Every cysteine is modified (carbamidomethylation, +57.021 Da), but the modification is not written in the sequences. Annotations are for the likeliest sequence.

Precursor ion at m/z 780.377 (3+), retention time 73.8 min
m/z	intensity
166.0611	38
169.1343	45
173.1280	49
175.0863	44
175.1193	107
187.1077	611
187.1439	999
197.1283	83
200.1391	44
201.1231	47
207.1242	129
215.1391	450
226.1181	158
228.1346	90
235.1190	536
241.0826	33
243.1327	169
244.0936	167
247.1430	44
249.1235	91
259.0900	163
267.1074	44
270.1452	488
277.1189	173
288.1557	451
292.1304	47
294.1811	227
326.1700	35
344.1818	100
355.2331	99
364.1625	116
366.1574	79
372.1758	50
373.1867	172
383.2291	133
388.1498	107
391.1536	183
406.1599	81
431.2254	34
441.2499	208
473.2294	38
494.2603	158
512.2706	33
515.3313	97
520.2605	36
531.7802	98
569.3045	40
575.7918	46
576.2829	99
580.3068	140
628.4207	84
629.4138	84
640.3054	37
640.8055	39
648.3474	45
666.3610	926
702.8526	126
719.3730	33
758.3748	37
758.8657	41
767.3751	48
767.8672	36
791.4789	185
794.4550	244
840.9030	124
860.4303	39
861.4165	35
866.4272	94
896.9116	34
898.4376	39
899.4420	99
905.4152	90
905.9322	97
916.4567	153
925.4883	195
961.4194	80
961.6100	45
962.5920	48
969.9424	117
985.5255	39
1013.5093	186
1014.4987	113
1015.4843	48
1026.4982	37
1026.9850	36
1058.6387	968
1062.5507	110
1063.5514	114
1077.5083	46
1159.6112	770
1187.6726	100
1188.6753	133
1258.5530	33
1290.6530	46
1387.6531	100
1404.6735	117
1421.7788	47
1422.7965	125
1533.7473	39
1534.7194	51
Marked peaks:
- y2 +FK, 294.1811
- y3 +F, 441.2499
- y4 +Q, 569.3045
- y5 +P, 666.3610
- y6 +K, 794.4550
- y7 +M, 925.4883
- y8 +H, 1062.5507
- y8(2+), 531.7802
- y9 +P, 1159.6112
- y9(2+), 580.3068
- y10 +M, 1290.6530
- y11 +N, 1404.6735
- y11(2+), 702.8526
- y12 +E, 1533.7473
- y12(2+), 767.3751
- y13(2+) +F, 840.9030
- y14(2+) +E, 905.4152
- y15(2+) +E, 969.9424
- y16(2+) +L, 1026.4982
- b2 +SV, 187.1077
- b3 +T, 288.1557
- y11-17, 1387.6531
- y12-18(2+), 758.3748
- y12-17(2+), 758.8657
- y14-17(2+), 896.9116
- y15-17(2+), 961.4194
- b3-18, 270.1452
- b4-18, 383.2291
- b5-18, 512.2706
- int VT-28, 173.1280
- int TL-28, 187.1439
- int TL-18, 197.1283
- int VT, 201.1231
- int PH-28, 207.1242
- int TL, 215.1391
- int PQ, 226.1181
- int PH, 235.1190
- int EE-18, 241.0826
- int LE, 243.1327
- int EN, 244.0936
- int EF-28, 249.1235
- int EE, 259.0900
- int EF, 277.1189
- int TLE-18, 326.1700
- int TLE, 344.1818
- int MPH, 366.1574
- int LEE, 372.1758
- int PQF, 373.1867
- int EEF-18, 388.1498
- int EEF, 406.1599
- y8+i, 1063.5514
What it could be:
#1 SVTLEEFENMPHMKPQFFK 99%
Mods: none
Molecular formula: C107H159N25O30S2
Calculated monoisotopic mass: 2338.1126 Da
Intensity explained: 68%
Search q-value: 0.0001
Protein's organism: Dreissena polymorpha
Precursor neutral mass: 2338.109 Da
Probable co-eluting peptide: KYQVYFSPHEPGIYILNIR [z=3] - y1 175.1193, y4 515.3313, y6 791.4789, b7 916.4567, b8 1013.5093, y9 1058.6387, y10 1187.6726

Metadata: The biological material was derived from Dreissena polymorpha. The study looks for immune proteins of the zebra mussel Dreissena polymorpha by exposing pooled hemolymph ex vivo for 4 h to the protozoan Cryptosporidium parvum or to RNA poly I:C (a virus mimic), against unexposed controls. Hemocytes and plasma were analysed separately by label-free shotgun proteomics, with five replicates per condition and compartment. The sample was digested using trypsin. Acquisition was done on Q Exactive HF.